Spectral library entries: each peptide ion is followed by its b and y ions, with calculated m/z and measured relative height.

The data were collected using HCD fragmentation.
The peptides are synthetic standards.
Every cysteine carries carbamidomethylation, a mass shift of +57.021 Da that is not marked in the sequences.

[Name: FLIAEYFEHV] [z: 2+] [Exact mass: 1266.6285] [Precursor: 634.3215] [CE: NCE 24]
255.15 -- 0.074 (y2)
261.16 -- 0.914 (b2)
374.24 -- 0.218 (b3)
384.19 -- 0.041 (y3)
445.28 -- 0.078 (b4)
447.70 -- 0.007 (y7²⁺)
504.25 -- 0.202 (y8²⁺)
531.26 -- 0.103 (y4)
560.79 -- 0.027 (y9²⁺)
574.32 -- 0.051 (b5)
575.78 -- 0.014 (b9²⁺)
694.32 -- 0.230 (y5)
737.39 -- 0.022 (b6)
823.36 -- 0.353 (y6)
884.46 -- 0.007 (b7)
894.40 -- 0.912 (y7)
1007.48 -- 1.000 (y8)
1013.50 -- 0.007 (b8)
1120.57 -- 0.049 (y9)
//

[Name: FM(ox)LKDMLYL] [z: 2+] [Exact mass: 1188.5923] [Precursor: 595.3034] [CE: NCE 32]
132.10 -- 0.596 (y1)
295.11 -- 0.652 (b2)
295.17 -- 1.000 (y2)
391.68 -- 0.070 (b6²⁺)
408.20 -- 0.262 (b3)
408.25 -- 0.026 (y3)
448.22 -- 0.036 (b7²⁺)
536.29 -- 0.068 (b4)
651.32 -- 0.369 (b5)
782.36 -- 0.650 (b6)
895.44 -- 0.939 (b7)
1042.53 -- 0.038 (y8)
1058.50 -- 0.131 (b8)
//

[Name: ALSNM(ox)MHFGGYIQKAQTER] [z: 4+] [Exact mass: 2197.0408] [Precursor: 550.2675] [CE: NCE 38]
175.12 -- 0.425 (y1)
185.13 -- 0.265 (b2)
272.16 -- 0.019 (b3)
304.16 -- 0.067 (y2)
325.19 -- 0.017 (y8³⁺)
366.70 -- 0.092 (y6²⁺)
405.21 -- 0.160 (y3)
512.26 -- 0.064 (y13³⁺)
533.27 -- 0.315 (y4)
604.30 -- 1.000 (y5)
625.83 -- 0.101 (y11²⁺)
675.32 -- 0.032 (b18³⁺)
699.36 -- 0.223 (y12²⁺)
732.40 -- 0.616 (y6)
767.89 -- 0.164 (y13²⁺)
860.46 -- 0.498 (y7)
973.54 -- 0.096 (y8)
1250.65 -- 0.101 (y11)
1397.72 -- 0.058 (y12)
//

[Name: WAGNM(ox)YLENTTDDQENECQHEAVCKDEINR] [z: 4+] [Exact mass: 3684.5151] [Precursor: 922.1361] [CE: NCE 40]
175.12 -- 0.412 (y1)
258.12 -- 0.099 (b2)
289.16 -- 0.206 (y2)
402.25 -- 0.325 (y3)
429.19 -- 0.094 (b4)
467.72 -- 0.062 (y7²⁺)
531.29 -- 1.000 (y4)
576.22 -- 0.199 (b5)
646.32 -- 0.598 (y5)
685.83 -- 0.210 (y11²⁺)
739.29 -- 0.157 (b6)
774.41 -- 0.303 (y6)
829.87 -- 0.160 (y13²⁺)
894.39 -- 0.072 (y14²⁺)
934.44 -- 0.792 (y7)
951.42 -- 0.169 (y15²⁺)
1015.94 -- 0.066 (y16²⁺)
1033.51 -- 0.394 (y8)
1104.55 -- 0.596 (y9)
1233.59 -- 0.438 (y10)
1370.65 -- 0.363 (y11)
1498.71 -- 0.074 (y12)
//

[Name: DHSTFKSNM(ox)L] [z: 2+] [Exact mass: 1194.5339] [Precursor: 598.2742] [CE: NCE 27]
253.09 -- 1.000 (b2)
279.14 -- 0.100 (y2)
340.13 -- 0.223 (b3)
441.17 -- 0.044 (b4)
480.21 -- 0.053 (y4)
532.73 -- 0.214 (b9²⁺)
540.76 -- 0.178 (y9²⁺)
588.24 -- 0.063 (b5)
608.31 -- 0.054 (y5)
716.34 -- 0.054 (b6)
755.38 -- 0.133 (y6)
856.42 -- 0.270 (y7)
917.41 -- 0.057 (b8)
943.46 -- 0.743 (y8)
//

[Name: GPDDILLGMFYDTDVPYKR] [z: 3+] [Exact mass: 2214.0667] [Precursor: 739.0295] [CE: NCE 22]
175.12 -- 0.082 (y1)
270.11 -- 0.095 (b3)
385.14 -- 0.137 (b4)
498.22 -- 0.255 (b5)
563.33 -- 0.125 (y4)
611.30 -- 0.097 (b6)
652.32 -- 0.075 (y10²⁺)
717.84 -- 0.095 (y11²⁺)
724.39 -- 0.321 (b7)
746.35 -- 1.000 (y12²⁺)
781.41 -- 0.094 (b8)
802.89 -- 0.582 (y13²⁺)
859.43 -- 0.908 (y14²⁺)
915.98 -- 0.229 (y15²⁺)
973.49 -- 0.105 (y16²⁺)
1031.00 -- 0.209 (y17²⁺)
//

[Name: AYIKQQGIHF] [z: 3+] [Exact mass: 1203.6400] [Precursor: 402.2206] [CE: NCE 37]
166.09 -- 0.155 (y1)
235.11 -- 0.105 (b2)
303.15 -- 1.000 (y2)
416.23 -- 0.035 (y3)
429.24 -- 0.134 (y7²⁺)
473.25 -- 0.114 (y4)
485.78 -- 0.021 (y8²⁺)
520.29 -- 0.038 (b9²⁺)
601.31 -- 0.057 (y5)
729.37 -- 0.089 (y6)
857.46 -- 0.139 (y7)
//

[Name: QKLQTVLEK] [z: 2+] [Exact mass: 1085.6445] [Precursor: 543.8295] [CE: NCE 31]
147.11 -- 0.486 (y1)
257.16 -- 0.022 (b2)
276.16 -- 0.329 (y2)
370.24 -- 0.159 (b3)
389.24 -- 0.415 (y3)
479.80 -- 0.184 (y8²⁺)
488.31 -- 0.157 (y4)
589.36 -- 0.560 (y5)
717.41 -- 0.452 (y6)
830.50 -- 1.000 (y7)
940.55 -- 0.059 (b8)
958.59 -- 0.047 (y8)
//

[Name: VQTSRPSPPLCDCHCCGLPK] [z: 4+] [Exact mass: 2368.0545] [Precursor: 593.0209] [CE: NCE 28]
228.13 -- 0.173 (b2)
244.17 -- 0.173 (y2)
286.66 -- 0.007 (b5²⁺)
329.18 -- 0.014 (b3)
335.19 -- 0.004 (b6²⁺)
357.25 -- 0.004 (y3)
378.70 -- 0.010 (b7²⁺)
414.27 -- 0.005 (y4)
436.20 -- 0.015 (y7²⁺)
475.76 -- 0.004 (b9²⁺)
516.21 -- 0.094 (y8²⁺)
538.56 -- 0.043 (y13³⁺)
572.32 -- 0.011 (b5)
573.73 -- 0.008 (y9²⁺)
574.30 -- 0.012 (y5)
653.74 -- 0.026 (y10²⁺)
680.97 -- 0.060 (y17³⁺)
709.31 -- 0.027 (b18³⁺)
710.29 -- 0.017 (y11²⁺)
714.65 -- 1.000 (y18³⁺)
734.33 -- 0.025 (y6)
756.40 -- 0.025 (b7)
757.34 -- 0.328 (y19³⁺)
758.81 -- 0.070 (y12²⁺)
807.34 -- 0.041 (y13²⁺)
871.39 -- 0.010 (y7)
899.38 -- 0.011 (y15²⁺)
1006.91 -- 0.015 (b17²⁺)
1146.45 -- 0.007 (y9)
//

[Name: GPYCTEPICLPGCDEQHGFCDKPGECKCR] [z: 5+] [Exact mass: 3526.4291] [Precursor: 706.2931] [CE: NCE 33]
155.08 -- 0.142 (b2)
175.12 -- 0.098 (y1)
318.14 -- 0.040 (b3)
335.15 -- 0.019 (y2)
405.17 -- 0.015 (y6²⁺)
453.70 -- 0.299 (y7²⁺)
463.24 -- 0.038 (y3)
478.18 -- 0.069 (b4)
517.75 -- 0.217 (y8²⁺)
579.22 -- 0.035 (b5)
623.28 -- 0.077 (y4)
655.28 -- 0.061 (y10²⁺)
674.95 -- 0.026 (y16³⁺)
708.27 -- 0.394 (b6)
728.29 -- 0.080 (y17³⁺)
728.81 -- 0.046 (y11²⁺)
747.30 -- 0.209 (y18³⁺)
752.32 -- 0.043 (y5)
757.32 -- 0.247 (y12²⁺)
779.65 -- 1.000 (y19³⁺)
805.32 -- 0.130 (b7)
809.34 -- 0.118 (y6)
817.34 -- 0.093 (y20³⁺)
825.85 -- 0.127 (y13²⁺)
889.88 -- 0.036 (y14²⁺)
906.39 -- 0.579 (y7)
908.38 -- 0.105 (y22³⁺)
918.40 -- 0.290 (b8)
954.40 -- 0.068 (y15²⁺)
1011.91 -- 0.053 (y16²⁺)
1034.49 -- 0.081 (y8)
1078.43 -- 0.119 (b9)
1091.93 -- 0.038 (y17²⁺)
1120.44 -- 0.103 (y18²⁺)
1149.51 -- 0.026 (y9)
1168.97 -- 0.105 (y19²⁺)
1191.52 -- 0.023 (b10)
1513.63 -- 0.025 (y12)
//

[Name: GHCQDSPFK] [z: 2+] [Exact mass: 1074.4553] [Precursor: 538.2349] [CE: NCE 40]
147.11 -- 0.402 (y1)
195.09 -- 1.000 (b2)
294.18 -- 0.216 (y2)
299.61 -- 0.026 (b5²⁺)
343.12 -- 0.026 (b6²⁺)
355.12 -- 0.180 (b3)
391.23 -- 0.429 (y3)
391.65 -- 0.024 (b7²⁺)
478.27 -- 0.251 (y4)
483.18 -- 0.047 (b4)
509.72 -- 0.080 (y8²⁺)
593.29 -- 0.084 (y5)
598.20 -- 0.097 (b5)
685.24 -- 0.205 (b6)
721.35 -- 0.084 (y6)
881.38 -- 0.371 (y7)
//

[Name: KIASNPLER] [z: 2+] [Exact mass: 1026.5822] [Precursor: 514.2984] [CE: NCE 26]
175.12 -- 0.011 (y1)
242.19 -- 0.019 (b2)
304.16 -- 0.001 (y2)
313.22 -- 0.007 (b3)
393.71 -- 0.001 (y7²⁺)
400.26 -- 0.002 (b4)
417.25 -- 0.001 (y3)
427.24 -- 0.001 (b8²⁺)
450.25 -- 0.003 (y8²⁺)
514.30 -- 1.000 (y4)
628.34 -- 0.008 (y5)
715.37 -- 0.021 (y6)
724.44 -- 0.001 (b7)
786.41 -- 0.109 (y7)
853.48 -- 0.003 (b8)
899.49 -- 0.049 (y8)
//